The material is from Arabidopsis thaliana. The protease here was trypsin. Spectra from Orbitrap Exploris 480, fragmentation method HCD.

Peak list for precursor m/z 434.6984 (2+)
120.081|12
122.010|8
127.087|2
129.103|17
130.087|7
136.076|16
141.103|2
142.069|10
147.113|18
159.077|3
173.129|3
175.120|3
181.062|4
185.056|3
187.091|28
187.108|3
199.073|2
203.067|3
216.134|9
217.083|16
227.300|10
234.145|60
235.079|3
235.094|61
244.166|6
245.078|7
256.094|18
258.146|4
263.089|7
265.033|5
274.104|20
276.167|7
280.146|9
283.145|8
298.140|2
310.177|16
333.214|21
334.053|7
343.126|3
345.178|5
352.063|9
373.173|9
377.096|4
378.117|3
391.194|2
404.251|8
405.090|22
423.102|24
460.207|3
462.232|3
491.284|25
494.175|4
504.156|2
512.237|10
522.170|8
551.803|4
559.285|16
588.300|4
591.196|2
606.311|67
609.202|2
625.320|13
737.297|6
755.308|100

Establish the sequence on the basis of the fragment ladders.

The precursor has m/z 434.6984 and charge 2+, which gives a neutral mass of 867.382 Da.

y-ion series, C-terminus onward, starting at 19.018 (water plus a proton):
y1 147.113: +128.095 = K
y2 234.145: +87.032 = S
y3 333.214: +99.069 = V
y4 404.251: +71.037 = A
y5 491.284: +87.033 = S
y6 606.311: +115.027 = D
y7 755.308: +148.997 = C(+45.99)
Last y ion to whole peptide (MH+): 113.08 = L/I

b series, N-terminal end first, starting from the mass of a proton (1.007):
b2 263.089: +262.082 = perhaps C(+45.99) + L/I, or D + F, or D + M(+15.99), or M + M (order unknown)
b3 378.117: +115.028 = D

Match = LC(mmts)DSAVSK, mass (calc.) = 867.383 Da. The steps do not tell L from I, so the letters chosen there are not shown by the ladders.

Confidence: firm, 99%
Interpreted peaks:
- 755.308: y7
- 606.311: y6
- 235.094: a2
- 234.145: y2
- 491.284: y5
- 423.102: int. C(mmts)DSA
- 333.214: y3
- 274.104: int. DSA
- 147.113: y1
- 256.094: int. DSA-H2O
- 129.103: y1-H2O
- 216.134: y2-H2O
- 352.063: int. C(mmts)DS
- 373.173: int. DSAV
- 404.251: y4
- 263.089: b2
- 245.078: b2-H2O
- 334.053: int. C(mmts)DS-H2O
- 130.087: y1-NH3
- 737.297: y7-H2O
- 345.178: int. SAVS
- 265.033: int. C(mmts)D
- 588.300: y6-H2O
- 258.146: int. SAV
- 378.117: b3
- 203.067: int. DS
- 187.108: int. VS
- 159.077: int. SA
- 185.056: int. DS-H2O